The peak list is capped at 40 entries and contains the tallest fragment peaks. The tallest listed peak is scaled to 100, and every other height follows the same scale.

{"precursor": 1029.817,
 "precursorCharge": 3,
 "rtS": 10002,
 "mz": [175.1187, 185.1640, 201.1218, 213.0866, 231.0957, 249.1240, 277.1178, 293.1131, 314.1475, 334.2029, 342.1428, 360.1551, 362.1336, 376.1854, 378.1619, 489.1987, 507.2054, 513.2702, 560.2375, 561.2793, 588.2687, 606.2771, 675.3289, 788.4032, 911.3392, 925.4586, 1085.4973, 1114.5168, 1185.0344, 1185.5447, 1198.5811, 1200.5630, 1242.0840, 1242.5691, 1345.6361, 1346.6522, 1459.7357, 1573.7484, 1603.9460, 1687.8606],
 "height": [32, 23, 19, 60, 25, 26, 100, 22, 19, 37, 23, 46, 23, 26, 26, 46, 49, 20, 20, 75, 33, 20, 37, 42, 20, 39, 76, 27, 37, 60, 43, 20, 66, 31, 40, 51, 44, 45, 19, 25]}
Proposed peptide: ETFEVIGDYESMLDLFIC[+57.0215]HLNPSAMR, 0.99
Mods: carbamidomethylation on C18; Chemical formula: C136H207N33O43S3; Monoisotopic mass: 3086.4188 Da; Share of listed intensity explained: 71%; Cleavages seen: 14 of 25; Observed mass: 3086.429 Da
Annotation: y1 at 175.1187 | y5 at 561.2793 | y6 at 675.3289 | y7 at 788.4032 | y8 at 925.4586 | y9 at 1085.4973 | y10 at 1198.5811 | y11 at 1345.6361 | y13 at 1573.7484 | y20²⁺ at 1185.0344 | b2 at 231.0957 | b3 at 378.1619 | b4 at 507.2054 | b5 at 606.2771 | y23-H2O²⁺ at 1346.6522 | b2-H2O at 213.0866 | b3-H2O at 360.1551 | b4-H2O at 489.1987 | b5-H2O at 588.2687 | internal-TF at 249.1240 | internal-FE at 277.1178 | internal-YE at 293.1131 | internal-FEV at 376.1854 | y20²⁺ M+1 at 1185.5447

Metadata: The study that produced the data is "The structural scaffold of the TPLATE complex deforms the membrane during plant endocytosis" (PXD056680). The origin of the sample is Arabidopsis thaliana. The study determines the structure and flexibility of the plant TPLATE endocytic complex by integrative structural approaches including crosslinking mass spectrometry. Proteins were proteolysed with trypsin.